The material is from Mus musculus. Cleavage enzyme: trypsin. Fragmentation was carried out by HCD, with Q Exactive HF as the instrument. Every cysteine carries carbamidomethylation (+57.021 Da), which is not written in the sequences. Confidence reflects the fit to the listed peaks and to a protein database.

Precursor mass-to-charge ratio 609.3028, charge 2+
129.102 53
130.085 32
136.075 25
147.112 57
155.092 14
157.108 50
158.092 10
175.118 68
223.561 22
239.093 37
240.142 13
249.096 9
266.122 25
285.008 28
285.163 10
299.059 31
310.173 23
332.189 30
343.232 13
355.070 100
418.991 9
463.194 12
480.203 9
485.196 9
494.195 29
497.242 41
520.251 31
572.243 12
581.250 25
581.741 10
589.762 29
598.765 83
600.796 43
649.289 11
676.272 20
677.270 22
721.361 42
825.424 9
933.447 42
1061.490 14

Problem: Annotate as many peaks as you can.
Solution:
| m/z | ion |
|---|---|
| 175.12 | y1 +R |
| 721.36 | y6 |
| 933.45 | y8 +PD |
| 1061.49 | y9 +Q |
| 285.16 | b2 +RQ |
| 497.24 | b4 +PD |
| 825.42 | b7 +ITN |
| 157.11 | y1-H2O |
| 158.09 | y1-NH3 |
| 600.80 | p-NH3++ |

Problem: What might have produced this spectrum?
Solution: RQPDITNSMR (high, 99%)

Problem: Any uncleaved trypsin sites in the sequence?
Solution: 1, C-terminal to R1.

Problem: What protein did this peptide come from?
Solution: Cyclin-A2 (Ccna2, P51943), residues 192 to 201.